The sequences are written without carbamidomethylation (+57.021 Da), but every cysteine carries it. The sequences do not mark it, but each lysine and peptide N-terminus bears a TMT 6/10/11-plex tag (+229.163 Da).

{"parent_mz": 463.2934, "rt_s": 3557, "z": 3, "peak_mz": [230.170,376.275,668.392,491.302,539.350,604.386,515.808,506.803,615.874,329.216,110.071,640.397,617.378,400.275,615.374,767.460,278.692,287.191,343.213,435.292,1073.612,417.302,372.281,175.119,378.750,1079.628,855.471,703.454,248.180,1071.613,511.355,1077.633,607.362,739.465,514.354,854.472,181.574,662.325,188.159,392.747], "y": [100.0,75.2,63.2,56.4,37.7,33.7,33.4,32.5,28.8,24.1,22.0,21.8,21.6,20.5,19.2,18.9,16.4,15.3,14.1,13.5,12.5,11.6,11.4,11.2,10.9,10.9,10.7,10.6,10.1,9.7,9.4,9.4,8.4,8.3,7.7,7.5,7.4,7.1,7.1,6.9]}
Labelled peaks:
* 376.275 = y1
* 491.302 = y2
* 604.386 = y3
* 703.454 = y4
* 287.191 = b1
* 400.275 = b2
* 278.692 = b3(2+)
* 343.213 = b4(2+)
* 392.747 = b5(2+)
* 506.803 = b7(2+)
* 539.350 = b3-17
* 668.392 = b4-17
* 767.460 = b5-17
* 372.281 = a2
* 230.170 = intact tag
Putative IDs:
1. GLREVIDK (prob. 99%)
Mass error: -1.2 ppm; Intensity explained: 60%; Bond coverage: 7 of 7; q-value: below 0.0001; Order not fixed by the main ion series: none

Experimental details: In terms of species, the sample is from Mus musculus. Recorded for this sample: strain: C57BL/6J background; material: hippocampus; time: postnatal day 20; extract: total proteome (phospho-enrichment flow-through), high-pH reversed-phase fraction; tmt mix: 5 control and 5 Ndr1/2 double knockout hippocampi; fraction: high-pH fraction 4. Enzyme: trypsin. The measurements used Orbitrap Eclipse as the mass spectrometer and HCD for fragmentation.